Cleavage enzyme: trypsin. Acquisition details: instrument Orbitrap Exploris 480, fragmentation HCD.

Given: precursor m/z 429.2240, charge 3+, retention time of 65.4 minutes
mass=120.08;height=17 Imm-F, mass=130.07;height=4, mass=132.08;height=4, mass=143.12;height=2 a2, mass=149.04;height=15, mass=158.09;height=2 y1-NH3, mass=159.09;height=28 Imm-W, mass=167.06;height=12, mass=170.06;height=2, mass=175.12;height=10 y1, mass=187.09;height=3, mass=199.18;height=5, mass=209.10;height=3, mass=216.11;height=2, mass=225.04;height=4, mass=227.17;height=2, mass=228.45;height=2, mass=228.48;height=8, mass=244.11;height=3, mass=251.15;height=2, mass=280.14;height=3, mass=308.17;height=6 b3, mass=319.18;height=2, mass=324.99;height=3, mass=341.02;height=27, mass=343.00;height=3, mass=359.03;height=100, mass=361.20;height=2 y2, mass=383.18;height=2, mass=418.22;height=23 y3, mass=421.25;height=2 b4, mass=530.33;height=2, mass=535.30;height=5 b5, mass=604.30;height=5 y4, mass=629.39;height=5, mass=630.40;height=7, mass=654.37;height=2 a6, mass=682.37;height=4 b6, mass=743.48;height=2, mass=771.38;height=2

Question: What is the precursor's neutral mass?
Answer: From (m/z − 1.00728) × 3 we get 1284.650 Da.

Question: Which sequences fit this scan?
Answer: VAHLNFWGWR
Match confidence: 0.99

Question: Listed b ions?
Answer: b3, b4, b5 and b6.

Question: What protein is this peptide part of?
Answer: Transmembrane protein 186 (TMEM186, Q96B77), residues 142 to 151.

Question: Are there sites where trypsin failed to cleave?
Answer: There are none.

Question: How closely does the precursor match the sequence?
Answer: We calculate m/z 429.2245, so the error is -1.1 ppm.